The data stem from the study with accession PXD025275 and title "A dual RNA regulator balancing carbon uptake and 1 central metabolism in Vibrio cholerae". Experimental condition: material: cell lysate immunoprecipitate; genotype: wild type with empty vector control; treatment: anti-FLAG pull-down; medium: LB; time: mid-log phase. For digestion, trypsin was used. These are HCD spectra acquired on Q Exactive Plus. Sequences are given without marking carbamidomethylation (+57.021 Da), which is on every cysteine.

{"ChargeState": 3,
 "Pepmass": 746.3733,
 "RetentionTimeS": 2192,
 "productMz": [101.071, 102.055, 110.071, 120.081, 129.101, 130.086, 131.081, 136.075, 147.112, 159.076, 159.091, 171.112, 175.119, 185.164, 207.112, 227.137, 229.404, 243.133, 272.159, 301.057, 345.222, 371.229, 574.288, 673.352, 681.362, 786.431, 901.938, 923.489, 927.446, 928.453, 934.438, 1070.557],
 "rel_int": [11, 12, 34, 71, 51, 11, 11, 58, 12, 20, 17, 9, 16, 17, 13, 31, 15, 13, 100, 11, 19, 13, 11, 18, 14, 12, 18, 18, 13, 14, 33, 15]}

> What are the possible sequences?
SALVSFSAEQM[Oxidation]FHLVNDVAR (confidence 99%)

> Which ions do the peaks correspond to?
101.07 Q immonium | 102.06 E immonium | 110.07 H immonium | 120.08 F immonium | 131.08 a2 | 159.08 b2 | 171.11 int. VA | 175.12 y1 | 272.16 b3 | 345.22 y3 | 371.23 b4 | 574.29 y5 | 673.35 y6 | 786.43 y7 | 923.49 y8 | 1070.56 y9

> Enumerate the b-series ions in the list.
b2, b3 and b4.

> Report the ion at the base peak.
At m/z 272.159: b3, corresponding to the first 3 residues (SAL), charge 1+.

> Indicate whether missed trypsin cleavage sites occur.
Zero.

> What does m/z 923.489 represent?
Ion: y8. m/z: 923.489. Corresponds to the last 8 residues (HLVNDVAR), charge 1+.